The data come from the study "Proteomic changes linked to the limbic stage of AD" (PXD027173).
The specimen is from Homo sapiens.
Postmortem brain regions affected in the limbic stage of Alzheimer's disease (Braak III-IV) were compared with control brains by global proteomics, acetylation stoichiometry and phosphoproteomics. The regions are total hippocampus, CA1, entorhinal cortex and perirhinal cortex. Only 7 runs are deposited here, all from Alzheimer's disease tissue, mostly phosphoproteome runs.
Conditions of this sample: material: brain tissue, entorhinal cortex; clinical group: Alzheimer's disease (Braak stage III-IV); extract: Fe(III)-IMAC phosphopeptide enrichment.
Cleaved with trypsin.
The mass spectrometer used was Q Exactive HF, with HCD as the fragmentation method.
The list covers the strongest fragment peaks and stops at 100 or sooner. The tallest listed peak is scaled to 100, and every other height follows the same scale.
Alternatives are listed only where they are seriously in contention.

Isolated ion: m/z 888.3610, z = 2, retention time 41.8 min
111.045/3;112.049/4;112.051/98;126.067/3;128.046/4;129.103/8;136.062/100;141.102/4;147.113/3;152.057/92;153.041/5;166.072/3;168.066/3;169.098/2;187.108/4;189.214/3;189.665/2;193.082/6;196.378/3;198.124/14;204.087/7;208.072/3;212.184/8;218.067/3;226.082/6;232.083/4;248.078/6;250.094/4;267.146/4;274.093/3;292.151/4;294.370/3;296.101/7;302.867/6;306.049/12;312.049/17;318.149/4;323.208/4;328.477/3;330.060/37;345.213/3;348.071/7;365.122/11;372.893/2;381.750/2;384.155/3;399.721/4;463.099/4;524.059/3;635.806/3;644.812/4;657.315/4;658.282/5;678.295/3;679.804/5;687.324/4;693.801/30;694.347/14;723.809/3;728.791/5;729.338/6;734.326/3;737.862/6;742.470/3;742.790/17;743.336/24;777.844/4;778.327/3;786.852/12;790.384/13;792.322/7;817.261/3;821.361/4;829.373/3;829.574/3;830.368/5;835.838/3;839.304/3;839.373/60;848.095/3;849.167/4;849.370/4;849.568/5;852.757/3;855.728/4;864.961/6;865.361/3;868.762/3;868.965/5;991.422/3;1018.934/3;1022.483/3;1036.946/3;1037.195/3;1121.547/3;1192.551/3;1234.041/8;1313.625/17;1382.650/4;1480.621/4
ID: S[Phospho]KS[Phospho]PPKSPEEEGAVSS
Posterior probability: 0.99
Mods: phosphorylation on S1 and phosphorylation on S3
Formula: C67H112N18O34P2
Calculated mass: 1774.7064 Da
Cleavages seen: 7 of 15
From protein: Serine/arginine-rich splicing factor 2 (SRSF2, Q01130)
Residues: 206-221
Taxon: Homo sapiens
Precursor neutral mass: 1774.707 Da
Order not shown by the fragments: S1-K2, P4-K6, S7-E9, E10-A13
Assigned peaks: y2 193.082, b2-98 198.124, y3 292.151, b2 296.101, int(PPK) 323.208, b3-98 365.122, b3 463.099, y13^2 657.315, b12-98^2 658.282, y7 678.295, b6-98 687.324, b13-98^2 693.801, b13^2 742.790, b14-98^2 743.336, b15-98^2 786.852, b14^2 792.322, b15^2 835.838, parent-98^2 839.373, y10 991.422, y13 1313.625, y14-98 1382.650, y14 1480.621